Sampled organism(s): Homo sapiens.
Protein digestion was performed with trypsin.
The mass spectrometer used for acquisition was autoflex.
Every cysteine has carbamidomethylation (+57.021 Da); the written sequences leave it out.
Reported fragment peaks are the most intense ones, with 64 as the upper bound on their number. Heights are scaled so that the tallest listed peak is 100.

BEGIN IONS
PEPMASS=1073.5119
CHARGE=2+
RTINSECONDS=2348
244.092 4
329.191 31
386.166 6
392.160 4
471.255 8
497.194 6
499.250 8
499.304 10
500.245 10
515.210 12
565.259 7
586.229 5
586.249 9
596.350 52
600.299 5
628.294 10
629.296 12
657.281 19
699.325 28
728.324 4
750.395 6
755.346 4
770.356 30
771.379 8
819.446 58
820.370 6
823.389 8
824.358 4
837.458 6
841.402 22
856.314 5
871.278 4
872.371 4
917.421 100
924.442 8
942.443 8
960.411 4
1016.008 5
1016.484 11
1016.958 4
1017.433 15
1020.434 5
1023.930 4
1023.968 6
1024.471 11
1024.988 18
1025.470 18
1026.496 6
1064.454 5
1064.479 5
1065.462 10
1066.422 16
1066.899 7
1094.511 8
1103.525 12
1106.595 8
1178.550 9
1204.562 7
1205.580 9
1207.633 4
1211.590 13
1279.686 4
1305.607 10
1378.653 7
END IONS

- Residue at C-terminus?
  Residue: arginine (R).

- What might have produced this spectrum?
  LAAGGEEAAATTSVPGS[Phospho]PGLPGR (near certain, 99%)

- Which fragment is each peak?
  917.421 (y9); 819.446 (y9-H3PO4); 596.350 (y6); 329.191 (y3); 770.356 (b9); 699.325 (b8); 841.402 (b10); 1025.470 (b12-H2O); 1211.590 (b14-H2O); 1103.525 (y11); 1016.484 (y10); 628.294 (b7); 1305.607 (y13); 499.304 (y5); 942.443 (b11); 471.255 (a6); 1106.595 (y12-H3PO4); 924.442 (b11-H2O); 499.250 (b6); 823.389 (b10-H2O); 1204.562 (y12); 820.370 (y8); 600.299 (a7); 244.092 (internal GGE); 1207.633 (y13-H3PO4); 1016.958 (y22^2)

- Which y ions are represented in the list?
  y3, y5, y6, y8, y9, y10, y11, y12, y13 and y22.

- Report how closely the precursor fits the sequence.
  The m/z should be 1073.5124 in theory, so the error is -0.5 ppm.

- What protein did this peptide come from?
  Leucine-rich repeat and calponin homology domain-containing protein 4 (LRCH4, O75427), residues 9 to 31.